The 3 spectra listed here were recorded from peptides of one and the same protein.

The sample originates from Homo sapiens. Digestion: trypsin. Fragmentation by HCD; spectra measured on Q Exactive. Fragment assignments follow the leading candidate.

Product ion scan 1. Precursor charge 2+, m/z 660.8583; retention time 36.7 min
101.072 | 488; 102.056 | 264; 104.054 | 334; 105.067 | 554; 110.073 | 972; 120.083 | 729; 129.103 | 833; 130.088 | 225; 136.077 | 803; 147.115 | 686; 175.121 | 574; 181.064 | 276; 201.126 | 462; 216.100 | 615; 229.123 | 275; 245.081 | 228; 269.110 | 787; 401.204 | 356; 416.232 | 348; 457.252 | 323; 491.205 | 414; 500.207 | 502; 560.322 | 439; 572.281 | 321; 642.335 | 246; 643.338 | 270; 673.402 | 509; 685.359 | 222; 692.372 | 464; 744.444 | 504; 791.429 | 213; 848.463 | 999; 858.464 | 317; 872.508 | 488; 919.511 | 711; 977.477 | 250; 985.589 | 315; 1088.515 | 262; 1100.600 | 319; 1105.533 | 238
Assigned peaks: 175.121 [y1]; 416.232 [y4]; 692.372 [y6]; 791.429 [y7]; 848.463 [y8]; 919.511 [y9]; 216.100 [b3]; 136.077 [imm. Y]
Rank 1: GTGSVAGVYLPGSR
Probability: 99%

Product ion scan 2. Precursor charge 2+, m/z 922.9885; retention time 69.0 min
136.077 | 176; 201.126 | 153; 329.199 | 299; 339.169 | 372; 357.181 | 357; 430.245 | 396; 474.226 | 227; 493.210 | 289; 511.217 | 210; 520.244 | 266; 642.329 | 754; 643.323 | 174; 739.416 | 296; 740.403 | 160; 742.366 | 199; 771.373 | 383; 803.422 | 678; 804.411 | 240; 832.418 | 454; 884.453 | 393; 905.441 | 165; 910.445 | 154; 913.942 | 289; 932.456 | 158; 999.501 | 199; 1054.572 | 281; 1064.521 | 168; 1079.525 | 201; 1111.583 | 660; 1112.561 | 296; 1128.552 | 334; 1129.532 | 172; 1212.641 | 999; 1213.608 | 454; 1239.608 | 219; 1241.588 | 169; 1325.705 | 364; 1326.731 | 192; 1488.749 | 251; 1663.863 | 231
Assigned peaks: 329.199 [y3]; 430.245 [y4]; 642.329 [y6]; 771.373 [y7]; 884.453 [y8]; 1054.572 [y10]; 1111.583 [y11]; 1212.641 [y12]; 1325.705 [y13]; 1488.749 [y14]; 357.181 [b3]; 520.244 [b4]; 339.169 [b3-H2O]; 201.126 [a2]; 136.077 [imm. Y]
Rank 1: EVQYLTGGLIEPDTPGR
Probability: 99%

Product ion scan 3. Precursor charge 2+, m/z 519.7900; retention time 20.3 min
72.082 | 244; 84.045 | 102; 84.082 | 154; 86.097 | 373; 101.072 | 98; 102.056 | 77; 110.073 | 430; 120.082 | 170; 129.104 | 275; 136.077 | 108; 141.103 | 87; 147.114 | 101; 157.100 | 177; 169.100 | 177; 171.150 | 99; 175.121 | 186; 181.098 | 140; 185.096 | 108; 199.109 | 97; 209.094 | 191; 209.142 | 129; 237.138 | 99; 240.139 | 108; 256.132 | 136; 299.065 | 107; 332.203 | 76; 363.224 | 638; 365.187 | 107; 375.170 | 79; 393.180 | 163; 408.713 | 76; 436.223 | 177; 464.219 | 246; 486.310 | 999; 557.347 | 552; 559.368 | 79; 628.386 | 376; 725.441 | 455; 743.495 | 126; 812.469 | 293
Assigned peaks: 175.121 [y1]; 486.310 [y4]; 557.347 [y5]; 628.386 [y6]; 725.441 [y7]; 363.224 [y7^2]; 812.469 [y8]; 209.094 [b2-H2O]; 393.180 [b4-H2O]; 464.219 [b5-H2O]; 102.056 [a1]; 199.109 [a2]; 141.103 [internal PA-CO]; 157.100 [internal PS-CO]; 169.100 [internal PA]; 185.096 [internal PS]; 240.139 [internal PAA]; 256.132 [internal SPA]; 84.045 [imm. E-H2O]; 86.097 [imm. L/I]
Rank 1: EPSPAAPTLR
Probability: 99%

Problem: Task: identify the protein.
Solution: Plectin (PLEC, Q15149).